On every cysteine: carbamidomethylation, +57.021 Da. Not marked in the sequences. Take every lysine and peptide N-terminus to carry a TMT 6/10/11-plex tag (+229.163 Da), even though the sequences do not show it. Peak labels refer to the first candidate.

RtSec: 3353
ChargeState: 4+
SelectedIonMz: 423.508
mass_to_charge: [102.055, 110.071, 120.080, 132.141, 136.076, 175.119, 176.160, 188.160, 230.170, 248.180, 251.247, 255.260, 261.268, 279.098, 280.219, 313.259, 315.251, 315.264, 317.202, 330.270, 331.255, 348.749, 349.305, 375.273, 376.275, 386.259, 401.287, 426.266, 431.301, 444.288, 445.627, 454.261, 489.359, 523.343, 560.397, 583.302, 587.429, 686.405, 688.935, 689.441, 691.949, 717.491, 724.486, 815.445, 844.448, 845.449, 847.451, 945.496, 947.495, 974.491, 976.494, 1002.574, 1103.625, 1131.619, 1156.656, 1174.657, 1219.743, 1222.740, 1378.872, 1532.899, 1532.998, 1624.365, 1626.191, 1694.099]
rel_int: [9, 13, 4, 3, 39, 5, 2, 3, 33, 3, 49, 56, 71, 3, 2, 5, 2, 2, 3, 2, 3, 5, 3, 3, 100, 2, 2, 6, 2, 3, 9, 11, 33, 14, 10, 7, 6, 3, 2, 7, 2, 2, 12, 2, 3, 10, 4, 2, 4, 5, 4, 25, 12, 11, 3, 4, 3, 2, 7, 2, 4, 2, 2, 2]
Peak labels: 102.055: immonium E, 110.071: immonium H, 136.076: immonium Y, 230.170: tag ion, 376.275: y1+, 489.359: y2+, 560.397: y3+, 587.429: b1+, 689.441: y4+, 724.486: b2+, 1002.574: b4+, 1103.625: a5+, 1131.619: b5+
Putative IDs:
1. KHYDEAIK, probability 99%
Formula: C69[13C]12H130N15[15N]3O20 | Matched intensity: 46% | Cleavages seen: 6 of 7 | From protein: Stress-induced-phosphoprotein 1 (MGAL_10B006565, A0A8B6HJH3) | Residues: 398-405 | Taxon: Mytilus galloprovincialis | Observed mass: 1690.003 Da

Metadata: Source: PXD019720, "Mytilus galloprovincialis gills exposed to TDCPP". organism=Mytilus galloprovincialis. Digestion protease: trypsin. Data were collected on LTQ Orbitrap Elite.